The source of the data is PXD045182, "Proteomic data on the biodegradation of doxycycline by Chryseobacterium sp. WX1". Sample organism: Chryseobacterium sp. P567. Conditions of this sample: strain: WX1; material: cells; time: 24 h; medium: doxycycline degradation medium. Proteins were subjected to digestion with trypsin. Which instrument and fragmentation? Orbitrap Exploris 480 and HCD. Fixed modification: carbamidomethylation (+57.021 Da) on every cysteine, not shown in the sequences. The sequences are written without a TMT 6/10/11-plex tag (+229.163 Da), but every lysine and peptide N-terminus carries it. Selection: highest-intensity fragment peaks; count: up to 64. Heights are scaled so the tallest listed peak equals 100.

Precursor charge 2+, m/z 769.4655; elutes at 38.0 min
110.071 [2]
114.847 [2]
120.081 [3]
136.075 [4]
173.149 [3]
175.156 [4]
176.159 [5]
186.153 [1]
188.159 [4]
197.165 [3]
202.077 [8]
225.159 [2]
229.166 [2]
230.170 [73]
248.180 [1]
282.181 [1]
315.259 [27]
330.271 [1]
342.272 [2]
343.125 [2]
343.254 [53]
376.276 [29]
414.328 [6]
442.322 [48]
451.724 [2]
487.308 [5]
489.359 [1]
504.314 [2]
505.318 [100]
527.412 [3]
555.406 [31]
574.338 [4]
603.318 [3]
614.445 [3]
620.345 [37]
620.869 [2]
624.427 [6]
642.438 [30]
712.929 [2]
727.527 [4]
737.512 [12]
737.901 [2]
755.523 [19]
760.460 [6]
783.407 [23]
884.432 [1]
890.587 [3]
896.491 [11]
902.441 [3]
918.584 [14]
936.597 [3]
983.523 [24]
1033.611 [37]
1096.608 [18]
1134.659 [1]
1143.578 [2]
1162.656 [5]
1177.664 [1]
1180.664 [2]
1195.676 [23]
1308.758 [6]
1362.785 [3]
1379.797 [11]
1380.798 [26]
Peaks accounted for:
mz,ion
376.28,y1 +K
505.32,y2 +E
620.35,y3 +N[Deamidated]
783.41,y4 +Y
896.49,y5 +L
983.52,y6 +S
1096.61,y7 +L
1195.68,y8 +V
343.25,b1 +I
442.32,b2 +V
555.41,b3 +L
642.44,b4 +S
755.52,b5 +L
918.58,b6 +Y
1033.61,b7 +N[Deamidated]
1162.66,b8 +E
487.31,y2-H2O
603.32,y3-NH3
1177.66,y8-H2O
624.43,b4-H2O
737.51,b5-H2O
315.26,a1
414.33,a2
527.41,a3
614.45,a4
727.53,a5
890.59,a6
1134.66,a8
760.46,precursor-H2O++
136.08,imm(Y)
230.17,tag ion
What it could be: {"IVLSLYN[Deamidated]EK": "99%"}
Calculated monoisotopic mass: 1536.9169 Da | Error: -0.3 ppm | Backbone bonds with an ion: 8 of 8 | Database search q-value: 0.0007 | Observed mass: 1536.916 Da